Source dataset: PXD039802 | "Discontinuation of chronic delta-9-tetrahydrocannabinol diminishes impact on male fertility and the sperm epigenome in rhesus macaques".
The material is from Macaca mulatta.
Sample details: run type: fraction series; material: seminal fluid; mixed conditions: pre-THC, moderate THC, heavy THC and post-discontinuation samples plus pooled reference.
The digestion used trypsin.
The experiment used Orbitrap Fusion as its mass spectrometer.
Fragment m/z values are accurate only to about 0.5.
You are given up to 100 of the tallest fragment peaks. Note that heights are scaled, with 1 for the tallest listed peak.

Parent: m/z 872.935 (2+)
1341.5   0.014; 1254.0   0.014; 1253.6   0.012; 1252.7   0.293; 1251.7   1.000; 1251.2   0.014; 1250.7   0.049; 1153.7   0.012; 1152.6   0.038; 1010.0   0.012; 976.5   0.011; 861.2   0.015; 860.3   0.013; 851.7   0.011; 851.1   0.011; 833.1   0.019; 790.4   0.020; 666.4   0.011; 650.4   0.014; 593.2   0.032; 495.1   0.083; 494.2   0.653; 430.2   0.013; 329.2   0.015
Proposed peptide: (tmtpro)-VFVGATDSAVPC(cam)AM(ox) (confidence 90%)
Formula: C69[13C]7H122N16[15N]2O24S2
Monoisotopic mass: 1743.8496 Da
Bonds covered: 4 of 13
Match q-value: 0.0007
Source protein: Glutaminyl-peptide cyclotransferase (QPCT, G7N9U7)
Organism: Macaca mulatta
Cleavage: one end was not made by the enzyme
Order not shown by the fragments: V1-V3, G4-A9, P11-A13
Peak identities: 1251.7: b10, 494.2: y4, 1252.7: b10 iso1, 495.1: y4 iso1, 1152.6: b9, 593.2: y5, 790.4: b13 2+, 650.4: b3, 1153.7: b9 iso1, 976.5: b7-H2O